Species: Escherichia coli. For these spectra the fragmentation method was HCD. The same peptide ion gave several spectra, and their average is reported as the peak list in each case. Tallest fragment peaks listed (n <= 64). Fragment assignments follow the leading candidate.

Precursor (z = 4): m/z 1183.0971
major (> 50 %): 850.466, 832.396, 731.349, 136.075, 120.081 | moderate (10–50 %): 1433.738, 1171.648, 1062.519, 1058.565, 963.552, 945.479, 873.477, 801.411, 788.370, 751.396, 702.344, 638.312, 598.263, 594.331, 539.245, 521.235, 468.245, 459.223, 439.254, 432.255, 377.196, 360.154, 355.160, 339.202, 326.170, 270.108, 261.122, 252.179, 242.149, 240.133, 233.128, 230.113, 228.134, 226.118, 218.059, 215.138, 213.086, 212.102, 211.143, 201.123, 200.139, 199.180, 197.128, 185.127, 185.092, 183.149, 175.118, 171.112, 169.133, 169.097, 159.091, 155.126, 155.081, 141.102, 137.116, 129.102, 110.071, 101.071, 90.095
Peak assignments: 731.349 (y7), 120.081 (immonium F), 832.396 (y8), 850.466 (b9), 213.086 (int. PD), 226.118 (b3), 945.479 (y9), 751.396 (b8), 377.196 (y3), 175.118 (y1), 638.312 (b7), 110.071 (immonium H), 1058.565 (y10), 360.154 (int. PDF), 185.127 (int. IA), 963.552 (b10), 101.071 (immonium Q), 1171.648 (y11), 197.128 (int. LT-H2O), 169.097 (b2), 240.133 (int. PAA), 215.138 (int. LT), 201.123 (int. LS), 228.134 (int. QV), 200.139 (int. QV-CO), 141.102 (a2), 355.160 (int. PAAD), 185.092 (int. PS), 230.113 (int. GAT), 539.245 (b6), 521.235 (b6-H2O), 171.112 (int. VA), 212.102 (int. GAT-H2O), 270.108 (int. GPD), 155.081 (int. GP), 459.223 (int. PDFV)
ID: PAGPSEVLVIADSGATPDFVASDLLSQAEHGPDSQVILLTPAADMAR - high, 90%
Explained intensity: 63% | Bonds covered: 14 of 46 | Protein: Histidinol dehydrogenase (hisD, P06988) | Protein positions: 233-279 | Residues whose order the peaks leave open: P1-A2, P4-E6, A11-V36, P41-D44, M45-A46